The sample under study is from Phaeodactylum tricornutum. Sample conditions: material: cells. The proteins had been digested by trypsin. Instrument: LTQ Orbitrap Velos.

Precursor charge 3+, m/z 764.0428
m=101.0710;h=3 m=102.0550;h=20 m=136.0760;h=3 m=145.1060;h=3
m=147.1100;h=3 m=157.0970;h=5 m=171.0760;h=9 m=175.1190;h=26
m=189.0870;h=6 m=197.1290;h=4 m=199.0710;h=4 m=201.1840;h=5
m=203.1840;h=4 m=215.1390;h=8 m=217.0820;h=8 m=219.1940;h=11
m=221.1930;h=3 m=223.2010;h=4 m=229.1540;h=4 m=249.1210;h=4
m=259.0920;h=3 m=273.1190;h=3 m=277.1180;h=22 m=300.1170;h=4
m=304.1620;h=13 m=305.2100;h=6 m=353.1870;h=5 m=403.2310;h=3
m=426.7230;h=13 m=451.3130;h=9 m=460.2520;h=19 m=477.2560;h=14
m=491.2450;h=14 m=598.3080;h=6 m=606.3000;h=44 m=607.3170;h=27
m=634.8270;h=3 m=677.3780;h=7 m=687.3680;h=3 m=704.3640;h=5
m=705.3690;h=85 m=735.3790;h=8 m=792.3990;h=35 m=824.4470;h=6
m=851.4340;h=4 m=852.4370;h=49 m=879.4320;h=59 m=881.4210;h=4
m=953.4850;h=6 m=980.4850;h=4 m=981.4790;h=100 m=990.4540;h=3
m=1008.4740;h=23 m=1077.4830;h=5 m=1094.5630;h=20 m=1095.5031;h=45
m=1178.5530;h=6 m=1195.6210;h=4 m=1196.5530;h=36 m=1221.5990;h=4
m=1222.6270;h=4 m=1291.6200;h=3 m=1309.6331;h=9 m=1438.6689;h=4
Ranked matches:
1. [iTRAQ8plex]-GDEVFQ[Deamidated]LTSESGQFGVER (99%)
Modifications: an iTRAQ 8-plex tag on the N-terminus and deamidation on Q6 | Chemical formula: C92[13C]7H152N25[15N]O36 | Calculated monoisotopic mass: 2289.1068 Da | Matched intensity: 86% | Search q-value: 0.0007 | Protein match: ATP synthase gamma chain, chloroplastic (ATPC, Q41075) | Order not fixed by the main ion series: G1-D2
Peak annotations:
imm. Q: 101.0710
imm. E: 102.0550
internal GV: 157.0970
internal TS-18: 171.0760
y(1): 175.1190
internal TS: 189.0870
internal LT-18: 197.1290
internal SE-18: 199.0710
internal LT: 215.1390
internal SE: 217.0820
internal FQ[Deamidated]-28: 249.1210
internal SGQ: 273.1190
internal FQ[Deamidated]: 277.1180
y(2): 304.1620
intact tag: 305.2100
y(3): 403.2310
y(4): 460.2520
b(2): 477.2560
b(3): 606.3000
y(5): 607.3170
a(4): 677.3780
b(4)-18: 687.3680
b(4): 705.3690
y(6): 735.3790
y(7): 792.3990
a(5): 824.4470
b(5): 852.4370
y(8): 879.4320
a(6): 953.4850
b(6): 981.4790
y(9)-18: 990.4540
y(9): 1008.4740
y(10)-18: 1077.4830
b(7): 1094.5630
y(10): 1095.5031
y(11)-18: 1178.5530
b(8): 1195.6210
y(11): 1196.5530
y(12)-18: 1291.6200
y(12): 1309.6331
y(13): 1438.6689